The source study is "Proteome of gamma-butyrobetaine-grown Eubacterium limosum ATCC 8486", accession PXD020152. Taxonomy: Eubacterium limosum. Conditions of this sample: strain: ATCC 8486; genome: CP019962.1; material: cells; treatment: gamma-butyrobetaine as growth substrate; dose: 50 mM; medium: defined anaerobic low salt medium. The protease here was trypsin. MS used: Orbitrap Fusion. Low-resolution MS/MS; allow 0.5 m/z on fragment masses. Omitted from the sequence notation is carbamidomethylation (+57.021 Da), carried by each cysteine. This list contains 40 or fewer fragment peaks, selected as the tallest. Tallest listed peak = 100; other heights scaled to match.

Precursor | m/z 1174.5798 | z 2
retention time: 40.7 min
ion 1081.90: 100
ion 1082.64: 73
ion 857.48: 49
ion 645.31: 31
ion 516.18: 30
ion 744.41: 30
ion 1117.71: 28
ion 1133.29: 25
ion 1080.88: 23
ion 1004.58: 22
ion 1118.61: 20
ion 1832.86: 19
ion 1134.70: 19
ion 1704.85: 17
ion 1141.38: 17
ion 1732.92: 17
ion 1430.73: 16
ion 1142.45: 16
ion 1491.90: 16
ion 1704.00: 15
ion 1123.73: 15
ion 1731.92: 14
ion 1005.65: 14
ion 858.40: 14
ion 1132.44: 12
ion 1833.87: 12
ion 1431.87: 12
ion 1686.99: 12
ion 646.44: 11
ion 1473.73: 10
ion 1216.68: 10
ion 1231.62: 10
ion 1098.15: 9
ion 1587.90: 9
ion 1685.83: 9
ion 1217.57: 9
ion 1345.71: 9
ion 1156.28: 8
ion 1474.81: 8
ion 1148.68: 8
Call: SAEDTISDVDVVLFLVEPEDR [fairly high, 90%]
Mods: none
Elemental formula: C102H162N24O39
Calculated mass: 2347.1431 Da
Bonds covered: 9 of 20
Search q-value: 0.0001
Measured neutral mass: 2347.145 Da
Order taken from the database: S1-I6, S7-V9, D10-V11, P18-R21
Fragment annotation: y4+ (516.18), y5+ (645.31), y6+ (744.41), y7+ (857.48), y8+ (1004.58), y9+ (1117.71), y10+ (1216.68), y12+ (1430.73), y15+ (1731.92), b11+ (1132.44), b12+ (1231.62), b14+ (1491.90), b16+ (1704.00), b17+ (1832.86), b14-H2O+ (1473.73), b16-H2O+ (1685.83), y5+ isotope (646.44), y7+ isotope (858.40), y8+ isotope (1005.65), y9+ isotope (1118.61), y10+ isotope (1217.57), y12+ isotope (1431.87), b14-H2O+ isotope (1474.81), b16+ isotope (1704.85), y15+ isotope (1732.92), b17+ isotope (1833.87)